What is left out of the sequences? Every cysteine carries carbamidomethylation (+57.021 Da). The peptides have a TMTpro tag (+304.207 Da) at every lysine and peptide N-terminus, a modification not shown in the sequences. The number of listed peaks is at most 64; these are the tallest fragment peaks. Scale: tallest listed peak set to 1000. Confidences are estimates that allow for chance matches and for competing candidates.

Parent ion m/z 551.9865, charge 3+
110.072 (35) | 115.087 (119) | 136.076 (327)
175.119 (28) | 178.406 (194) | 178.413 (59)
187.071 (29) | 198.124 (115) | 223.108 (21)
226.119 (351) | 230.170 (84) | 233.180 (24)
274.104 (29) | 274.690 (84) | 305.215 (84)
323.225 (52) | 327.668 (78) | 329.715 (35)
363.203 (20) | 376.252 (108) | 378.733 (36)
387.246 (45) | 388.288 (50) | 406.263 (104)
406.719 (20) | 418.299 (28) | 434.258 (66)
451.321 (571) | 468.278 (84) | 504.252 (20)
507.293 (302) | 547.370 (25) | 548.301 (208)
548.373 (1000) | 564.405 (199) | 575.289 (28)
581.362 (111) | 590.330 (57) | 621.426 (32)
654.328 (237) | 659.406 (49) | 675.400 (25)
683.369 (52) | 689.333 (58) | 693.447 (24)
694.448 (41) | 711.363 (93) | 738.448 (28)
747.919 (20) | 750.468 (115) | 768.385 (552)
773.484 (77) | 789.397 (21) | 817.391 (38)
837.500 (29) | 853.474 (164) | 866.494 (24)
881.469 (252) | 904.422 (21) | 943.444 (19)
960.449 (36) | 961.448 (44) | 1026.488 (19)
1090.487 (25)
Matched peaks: 451.321: y1 +K; 548.373: y2 +P; 274.690: y2++; 773.484: y4 +PQ; 387.246: y4++; 434.258: b1 +E; 548.301: b2 +N; 711.363: b3 +Y; 768.385: b4 +G; 881.469: b5 +L; 659.406: y3-NH3; 378.733: y4-NH3++; 406.263: a1; 683.369: a3; 853.474: a5; 198.124: int PQ-CO; 226.119: int PQ; 136.076: imm. Y; 305.215: intact tag
First choice: ENYGLPQPK
Match probability: 99%
Next best: none in contention
Monoisotopic mass: 1652.9383 Da | Precursor error: -0.4 ppm | Share of listed intensity explained: 61% | Cleavages seen: 7 of 8 | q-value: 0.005 | Protein: Mitotic checkpoint serine/threonine-protein kinase BUB1 (BUB1, O43683) | Residues: 536-544 | Taxon: Homo sapiens

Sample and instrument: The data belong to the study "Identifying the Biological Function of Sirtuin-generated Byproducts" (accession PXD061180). Sample source (organism): Homo sapiens. Sample conditions: strain: HCT116; material: cell lysate; extract: soluble fraction after 48-58 °C heat gradient; multiplexed treatments: water control, O-acetyl-ADP-ribose, ADP-ribose, nicotinamide, NAD, AMP (1 mM each). Proteins were digested with trypsin. Data were collected with HCD fragmentation on Orbitrap Fusion Lumos.